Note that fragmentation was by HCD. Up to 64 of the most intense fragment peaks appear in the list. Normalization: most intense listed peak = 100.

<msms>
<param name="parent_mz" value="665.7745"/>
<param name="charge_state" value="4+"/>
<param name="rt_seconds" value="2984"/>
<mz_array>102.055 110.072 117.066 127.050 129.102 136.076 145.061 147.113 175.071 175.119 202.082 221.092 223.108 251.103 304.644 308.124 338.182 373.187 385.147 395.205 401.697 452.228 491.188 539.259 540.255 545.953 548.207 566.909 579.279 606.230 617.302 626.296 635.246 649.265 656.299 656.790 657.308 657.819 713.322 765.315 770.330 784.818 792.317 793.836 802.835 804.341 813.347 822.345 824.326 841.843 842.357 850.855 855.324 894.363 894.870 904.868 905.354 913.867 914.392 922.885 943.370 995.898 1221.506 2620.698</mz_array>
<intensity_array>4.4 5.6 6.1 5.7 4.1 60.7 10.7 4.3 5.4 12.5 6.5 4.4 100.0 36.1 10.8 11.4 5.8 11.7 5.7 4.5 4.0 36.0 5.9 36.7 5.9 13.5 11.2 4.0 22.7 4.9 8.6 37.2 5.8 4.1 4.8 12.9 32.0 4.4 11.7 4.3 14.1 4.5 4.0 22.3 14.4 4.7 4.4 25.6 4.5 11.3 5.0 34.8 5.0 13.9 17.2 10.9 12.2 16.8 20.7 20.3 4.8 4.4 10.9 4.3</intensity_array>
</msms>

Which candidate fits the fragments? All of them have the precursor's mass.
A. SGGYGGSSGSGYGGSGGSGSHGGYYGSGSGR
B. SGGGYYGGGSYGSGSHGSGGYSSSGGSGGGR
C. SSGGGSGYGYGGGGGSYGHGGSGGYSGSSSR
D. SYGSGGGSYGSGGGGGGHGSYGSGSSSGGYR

D (SYGSGGGSYGSGGGGGGHGSYGSGSSSGGYR).

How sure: high, 99%
Fragment annotation: 110.072 -> H immonium; 117.066 -> internal GS-CO; 127.050 -> internal GS-H2O; 136.076 -> Y immonium; 145.061 -> internal GS; 175.071 -> internal SS; 175.119 -> y1; 202.082 -> internal GSG; 221.092 -> internal YG; 223.108 -> a2; 251.103 -> b2; 304.644 -> y6-H2O^2; 308.124 -> b3; 338.182 -> y2; 395.205 -> y3; 452.228 -> y4; 491.188 -> b6-H2O; 539.259 -> y5; 548.207 -> b7-H2O; 626.296 -> y6; 635.246 -> b8-H2O; 713.322 -> y7; 765.315 -> y17^2; 770.330 -> y8; 784.818 -> y18-H2O^2; 792.317 -> b20^2; 793.836 -> y18^2; 813.347 -> y19-H2O^2; 822.345 -> y19^2; 841.843 -> y20-H2O^2; 842.357 -> y20-NH3^2; 850.855 -> y20^2; 855.324 -> b10-H2O; 894.363 -> y21^2; 894.870 -> y21^2 13C; 913.867 -> y22-H2O^2; 914.392 -> y10; 922.885 -> y22^2; 995.898 -> y23-NH3^2; 1221.506 -> y13